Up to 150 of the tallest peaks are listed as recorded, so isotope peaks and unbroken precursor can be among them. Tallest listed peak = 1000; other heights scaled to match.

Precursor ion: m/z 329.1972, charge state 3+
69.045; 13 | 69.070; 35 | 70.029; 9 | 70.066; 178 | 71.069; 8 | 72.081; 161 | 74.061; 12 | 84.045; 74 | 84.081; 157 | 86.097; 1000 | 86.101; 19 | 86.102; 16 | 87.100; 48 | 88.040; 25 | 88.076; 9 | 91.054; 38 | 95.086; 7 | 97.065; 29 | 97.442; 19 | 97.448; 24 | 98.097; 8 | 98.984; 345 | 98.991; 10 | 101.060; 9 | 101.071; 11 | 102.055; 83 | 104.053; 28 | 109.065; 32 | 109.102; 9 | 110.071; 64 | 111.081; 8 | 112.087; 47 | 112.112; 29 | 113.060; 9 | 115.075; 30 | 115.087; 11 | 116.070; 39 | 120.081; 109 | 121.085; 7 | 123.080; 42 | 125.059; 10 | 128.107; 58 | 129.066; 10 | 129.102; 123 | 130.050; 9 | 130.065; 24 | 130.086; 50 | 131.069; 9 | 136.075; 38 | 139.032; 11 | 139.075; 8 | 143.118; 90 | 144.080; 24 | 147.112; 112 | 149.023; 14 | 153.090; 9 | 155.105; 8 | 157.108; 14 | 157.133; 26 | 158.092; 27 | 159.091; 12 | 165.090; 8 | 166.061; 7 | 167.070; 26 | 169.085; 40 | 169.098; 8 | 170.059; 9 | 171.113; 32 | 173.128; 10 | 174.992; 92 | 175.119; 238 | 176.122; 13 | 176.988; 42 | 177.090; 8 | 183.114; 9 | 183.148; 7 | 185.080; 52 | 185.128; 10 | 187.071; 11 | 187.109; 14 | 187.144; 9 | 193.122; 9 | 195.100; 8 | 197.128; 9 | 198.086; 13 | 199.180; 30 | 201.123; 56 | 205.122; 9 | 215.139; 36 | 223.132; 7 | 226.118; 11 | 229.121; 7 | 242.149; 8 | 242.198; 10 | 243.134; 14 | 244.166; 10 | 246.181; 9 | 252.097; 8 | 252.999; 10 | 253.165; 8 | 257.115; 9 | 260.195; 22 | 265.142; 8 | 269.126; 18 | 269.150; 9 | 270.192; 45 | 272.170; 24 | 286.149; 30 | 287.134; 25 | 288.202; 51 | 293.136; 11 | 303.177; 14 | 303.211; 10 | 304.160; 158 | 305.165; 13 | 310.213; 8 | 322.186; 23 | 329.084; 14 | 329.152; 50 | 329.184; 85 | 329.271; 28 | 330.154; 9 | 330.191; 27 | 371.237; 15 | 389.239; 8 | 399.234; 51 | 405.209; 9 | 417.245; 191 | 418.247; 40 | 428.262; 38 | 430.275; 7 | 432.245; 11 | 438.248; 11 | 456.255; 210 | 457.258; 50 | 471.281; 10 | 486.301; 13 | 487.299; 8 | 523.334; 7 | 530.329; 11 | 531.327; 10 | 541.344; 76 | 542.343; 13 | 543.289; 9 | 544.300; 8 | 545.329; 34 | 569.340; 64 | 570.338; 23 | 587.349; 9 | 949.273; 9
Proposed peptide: RIEGLIER
Conf.: near certain, 99%
Mods: none
Molecular formula: C42H76N14O13
Intensity explained: 44%
Cleavages seen: 6 of 7
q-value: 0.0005
Observed mass: 984.570 Da
Order not fixed by the main ion series: R1-I2
Explained peaks:
86.097: imm(L/I)
175.119: y1
456.255: b4
417.245: y3
304.160: y2
102.055: imm(E)
541.344: a5
84.045: imm(E-H2O)
569.340: b5
399.234: b3
457.258: b4 iso1
87.100: imm(L/I) iso1
112.087: imm(R-NH3)
270.192: b2
418.247: y3 iso1
428.262: a4
286.149: y2-H2O
158.092: y1-NH3
287.134: y2-NH3
570.338: b5 iso1
371.237: a3
157.108: y1-H2O
305.165: y2 iso1
542.343: a5 iso1
176.122: y1 iso1
438.248: b4-H2O
530.329: y4
242.198: a2
587.349: y5
253.165: b2-NH3

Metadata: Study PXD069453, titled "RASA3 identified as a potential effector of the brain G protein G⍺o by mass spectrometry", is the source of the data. The analysed material came from Mus musculus. The study asks whether activated Gαo directly binds effector proteins in the brain. Gαo complexes were immunopurified from mouse brain lysates pretreated with GDP or GTPγS, with control IgG immunoprecipitations as negative controls, in triplicate, and analysed by LC-MS/MS to find proteins enriched with active Gαo. Proteins were proteolysed with trypsin. Recorded with HCD fragmentation (instrument: Q Exactive Plus).